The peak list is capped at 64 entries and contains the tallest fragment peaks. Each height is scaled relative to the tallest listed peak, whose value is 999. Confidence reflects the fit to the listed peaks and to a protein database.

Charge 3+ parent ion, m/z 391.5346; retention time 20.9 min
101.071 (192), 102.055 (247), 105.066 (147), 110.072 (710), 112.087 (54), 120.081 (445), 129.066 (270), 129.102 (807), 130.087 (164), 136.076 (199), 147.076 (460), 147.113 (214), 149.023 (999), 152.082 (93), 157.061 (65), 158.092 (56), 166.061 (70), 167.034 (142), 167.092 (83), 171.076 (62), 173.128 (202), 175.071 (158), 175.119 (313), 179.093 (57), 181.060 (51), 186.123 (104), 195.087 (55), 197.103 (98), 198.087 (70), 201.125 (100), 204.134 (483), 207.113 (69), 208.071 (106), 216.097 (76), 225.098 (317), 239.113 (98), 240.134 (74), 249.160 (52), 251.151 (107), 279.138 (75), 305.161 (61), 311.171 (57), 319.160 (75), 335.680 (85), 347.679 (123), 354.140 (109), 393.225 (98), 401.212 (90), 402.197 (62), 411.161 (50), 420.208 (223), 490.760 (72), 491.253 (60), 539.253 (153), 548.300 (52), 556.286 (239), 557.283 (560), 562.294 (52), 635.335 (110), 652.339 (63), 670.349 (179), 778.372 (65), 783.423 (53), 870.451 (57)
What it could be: {"SSQSLLHTDGK": 0.99}
PTMs: none | Molecular formula: C48H81N15O19 | Calculated monoisotopic mass: 1171.5833 Da | Error: -1.1 ppm | Explained intensity: 42% | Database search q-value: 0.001 | Measured neutral mass: 1171.582 Da | Order not fixed by the main ion series: Q3-L5
Peak annotations:
| m/z | ion |
|---|---|
| 101.071 | immonium Q |
| 110.072 | immonium H |
| 129.102 | y1-18 |
| 130.087 | y1-17 |
| 147.076 | a2 |
| 147.113 | y1 |
| 157.061 | b2-18 |
| 175.071 | b2 |
| 186.123 | y2-18 |
| 204.134 | y2 |
| 279.138 | y5^2 |
| 319.160 | y3 |
| 335.680 | y6^2 |
| 354.140 | internal HTD |
| 402.197 | y4-18 |
| 411.161 | internal HTDG |
| 420.208 | y4 |
| 490.760 | y9-18^2 |
| 491.253 | y9-17^2 |
| 539.253 | y5-18 |
| 652.339 | y6-18 |
| 670.349 | y6 |

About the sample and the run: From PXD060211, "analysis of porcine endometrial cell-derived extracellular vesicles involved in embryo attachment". Sample species: Sus scrofa domesticus. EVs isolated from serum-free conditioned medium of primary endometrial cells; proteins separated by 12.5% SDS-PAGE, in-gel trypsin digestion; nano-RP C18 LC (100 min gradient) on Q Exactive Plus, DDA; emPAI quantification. The sample: strain: primary endometrial cells; material: extracellular vesicles from cell culture medium; medium: DMEM without fetal bovine serum. The digestion used trypsin.